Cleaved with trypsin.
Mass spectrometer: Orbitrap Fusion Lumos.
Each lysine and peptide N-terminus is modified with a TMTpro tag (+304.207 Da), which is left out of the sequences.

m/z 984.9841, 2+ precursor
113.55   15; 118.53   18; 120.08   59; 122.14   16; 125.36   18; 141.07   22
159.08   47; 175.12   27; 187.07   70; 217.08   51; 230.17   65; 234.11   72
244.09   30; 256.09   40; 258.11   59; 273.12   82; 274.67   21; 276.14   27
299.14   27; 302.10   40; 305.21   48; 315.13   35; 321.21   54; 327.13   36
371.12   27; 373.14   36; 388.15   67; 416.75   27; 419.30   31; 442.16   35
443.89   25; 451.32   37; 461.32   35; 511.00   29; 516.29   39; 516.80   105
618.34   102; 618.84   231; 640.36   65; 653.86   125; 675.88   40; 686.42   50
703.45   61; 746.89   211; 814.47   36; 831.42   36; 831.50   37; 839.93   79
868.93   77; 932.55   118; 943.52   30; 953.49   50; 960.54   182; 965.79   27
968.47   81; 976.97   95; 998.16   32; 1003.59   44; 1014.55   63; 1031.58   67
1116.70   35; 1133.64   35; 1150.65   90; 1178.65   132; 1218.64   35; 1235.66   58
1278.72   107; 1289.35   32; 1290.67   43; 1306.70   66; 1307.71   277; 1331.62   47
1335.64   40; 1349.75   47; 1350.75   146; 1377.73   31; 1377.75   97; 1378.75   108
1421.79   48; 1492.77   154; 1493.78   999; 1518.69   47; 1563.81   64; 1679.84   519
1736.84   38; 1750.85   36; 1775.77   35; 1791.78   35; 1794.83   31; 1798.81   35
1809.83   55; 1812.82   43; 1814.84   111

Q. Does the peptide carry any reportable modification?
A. No modification to report.

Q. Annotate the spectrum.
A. 234.11 = y2 +TN; 461.32 = b1 +R; 703.45 = b3 +LE; 831.50 = b4 +Q; 960.54 = b5 +E; 1031.58 = b6 +A; 1178.65 = b7 +F; 1235.66 = b8 +G; 618.34 = b8 2+; 1306.70 = b9 +A; 653.86 = b9 2+; 1377.75 = b10 +A; 1492.77 = b11 +D; 746.89 = b11 2+; 1563.81 = b12 +A; 839.93 = b13 2+ +D; 217.08 = y2-NH3; 273.12 = y3-H2O; 388.15 = y4-H2O; 686.42 = b3-NH3; 814.47 = b4-NH3; 943.52 = b5-NH3; 1014.55 = b6-NH3; 1218.64 = b8-NH3; 831.42 = b13-NH3 2+; 932.55 = a5; 1003.59 = a6; 1278.72 = a9; 1349.75 = a10; 244.09 = int(ADG); 258.11 = int(AAD); 276.14 = int(AFG); 302.10 = int(DAD); 315.13 = int(GAAD); 373.14 = int(ADAD); 120.08 = immonium F; 305.21 = tag ion; 1378.75 = b10 M+1

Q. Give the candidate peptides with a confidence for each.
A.
* RLEQEAFGAADADGTN, probability 99%

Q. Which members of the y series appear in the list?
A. y2.

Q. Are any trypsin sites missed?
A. 1, C-terminal to R1.

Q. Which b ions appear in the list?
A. b1, b3, b4, b5, b6, b7, b8, b9, b10, b11, b12 and b13.

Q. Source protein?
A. Ras-interacting protein 1 (Rasip1, Q3U0S6), residues 256 to 271.